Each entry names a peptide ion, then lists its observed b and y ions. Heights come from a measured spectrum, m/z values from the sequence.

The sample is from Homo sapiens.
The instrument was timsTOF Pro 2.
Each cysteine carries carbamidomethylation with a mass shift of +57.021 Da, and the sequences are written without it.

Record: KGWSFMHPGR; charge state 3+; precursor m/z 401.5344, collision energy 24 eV
329.193|1000 <y3>
372.203|186 <b3>
416.200|313 <y7^2+>
466.252|534 <y4>
537.751|85 <y9^2+>
597.293|305 <y5>
606.303|85 <b5>
737.344|229 <b6>
744.361|441 <y6>
831.393|339 <y7>

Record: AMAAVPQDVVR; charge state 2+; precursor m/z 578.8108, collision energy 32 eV
203.085|170 <b2>
274.122|83 <b3>
345.159|228 <b4>
373.256|170 <y3>
488.283|80 <y4>
616.341|93 <y5>
713.394|1000 <y6>
812.462|159 <y7>
883.500|69 <y8>
954.537|194 <y9>

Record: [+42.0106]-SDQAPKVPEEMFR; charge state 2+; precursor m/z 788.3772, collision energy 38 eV
373.135|522 <b3>
444.173|391 <b4>
453.228|296 <y3>
541.225|96 <b5>
582.270|87 <y4>
669.320|365 <b6>
711.313|96 <y5>
768.389|426 <b7>
808.366|957 <y6>
865.441|226 <b8>
907.434|183 <y7>
1035.529|322 <y8>
1123.527|96 <b10>
1132.582|1000 <y9>
1203.619|365 <y10>

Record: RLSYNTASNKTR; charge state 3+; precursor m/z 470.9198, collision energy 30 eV
259.656|855 <y4^2+>
270.192|145 <b2>
276.167|355 <y2>
338.690|631 <y6^2+>
357.224|579 <b3>
404.262|342 <y3>
518.305|842 <y4>
520.288|1000 <b4>
605.337|763 <y5>
634.331|737 <b5>
676.374|974 <y6>
735.378|184 <b6>
777.421|145 <y7>

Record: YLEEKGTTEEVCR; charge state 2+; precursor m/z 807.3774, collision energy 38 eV
277.155|99 <b2>
335.150|119 <y2>
406.197|1000 <b3>
434.218|248 <y3>
535.240|762 <b4>
563.261|287 <y4>
692.303|386 <y5>
720.356|198 <b6>
793.351|99 <y6>
894.399|356 <y7>
922.452|297 <b8>
951.420|495 <y8>
1079.515|238 <y9>
1180.537|99 <b10>
1208.558|267 <y10>
1337.600|218 <y11>
1439.636|218 <b12>

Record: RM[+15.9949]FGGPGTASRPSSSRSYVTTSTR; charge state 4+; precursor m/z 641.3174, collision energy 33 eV
565.255|225 <b5>
565.294|510 <y5>
567.777|363 <b11^2+>
579.299|412 <y10^2+>
666.331|1000 <y12^2+>
714.857|216 <y13^2+>
820.377|118 <b8>
827.426|216 <y7>
868.418|490 <b17^2+>
978.446|422 <b10>
999.484|216 <b19^2+>
1244.623|402 <y11>

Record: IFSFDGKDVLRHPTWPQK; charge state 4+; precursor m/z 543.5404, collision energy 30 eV
330.179|100 <y5^2+>
372.224|1000 <y3>
378.706|220 <y6^2+>
558.303|490 <y4>
631.362|100 <y10^2+>
639.846|550 <b11^2+>
688.875|410 <y11^2+>
752.923|270 <y12^2+>
756.404|240 <y6>
893.463|200 <y7>
948.991|380 <b16^2+>
1049.564|250 <y8>
1162.648|240 <y9>
1278.684|220 <b11>